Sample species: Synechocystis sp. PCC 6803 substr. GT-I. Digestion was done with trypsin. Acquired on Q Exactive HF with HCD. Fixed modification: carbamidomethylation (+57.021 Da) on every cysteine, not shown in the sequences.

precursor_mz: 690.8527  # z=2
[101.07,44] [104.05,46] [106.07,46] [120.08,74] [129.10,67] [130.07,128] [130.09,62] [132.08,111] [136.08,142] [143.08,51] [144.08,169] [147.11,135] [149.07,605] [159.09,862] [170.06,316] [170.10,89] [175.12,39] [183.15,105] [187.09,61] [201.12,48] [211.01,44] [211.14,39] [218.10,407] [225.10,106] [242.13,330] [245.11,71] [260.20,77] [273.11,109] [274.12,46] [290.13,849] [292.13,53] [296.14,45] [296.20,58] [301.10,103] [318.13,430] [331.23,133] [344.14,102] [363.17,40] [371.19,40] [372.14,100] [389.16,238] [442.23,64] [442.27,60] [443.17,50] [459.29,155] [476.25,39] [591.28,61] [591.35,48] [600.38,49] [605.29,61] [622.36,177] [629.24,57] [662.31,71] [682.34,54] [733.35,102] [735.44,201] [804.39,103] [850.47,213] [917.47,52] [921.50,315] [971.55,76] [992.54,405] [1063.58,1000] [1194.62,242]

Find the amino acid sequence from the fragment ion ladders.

With m/z 690.8527 and charge 2+, the precursor has a neutral mass of 1379.691 Da.

y series, C-terminal end first, starting from the mass of water plus a proton (19.018):
y1 147.11: +128.09 = K
y2 260.20: +113.09 = L/I
y3 331.23: +71.03 = A
y4 459.29: +128.06 = Q
y5 622.36: +163.07 = Y
y6 735.44: +113.08 = L/I
y7 850.47: +115.03 = D
y8 921.50: +71.03 = A
y9 992.54: +71.04 = A
y10 1063.58: +71.04 = A
y11 1194.62: +131.04 = M
Going from the last y ion to the whole peptide (MH+): 186.08 = W

The b ions, taken from the N-terminus, build up from a proton (1.007):
b2 318.13: +317.12 = a gap that fits M + W (order open)
b3 389.16: +71.03 = A

WMAAADLYQALK matches; calculated mass 1379.691 Da. The masses do not tell L from I, so that choice is not read from the ladders.

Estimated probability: 0.99
Fragment annotation: imm. Q at 101.07, imm. M at 104.05, y(1)-H2O at 129.10, y(1)-NH3 at 130.09, imm. Y at 136.08, int AA at 143.08, y(1) at 147.11, imm. W at 159.09, y(2) at 260.20, int MAA at 274.12, a(2) at 290.13, int YQ at 292.13, b(2) at 318.13, y(3) at 331.23, int YQA at 363.17, int AADL at 371.19, b(3) at 389.16, y(4)-NH3 at 442.27, y(4) at 459.29, int LYQA at 476.25, y(5) at 622.36, p-NH3++ at 682.34, y(6) at 735.44, y(7) at 850.47, y(8) at 921.50, y(9) at 992.54, y(10) at 1063.58, y(11) at 1194.62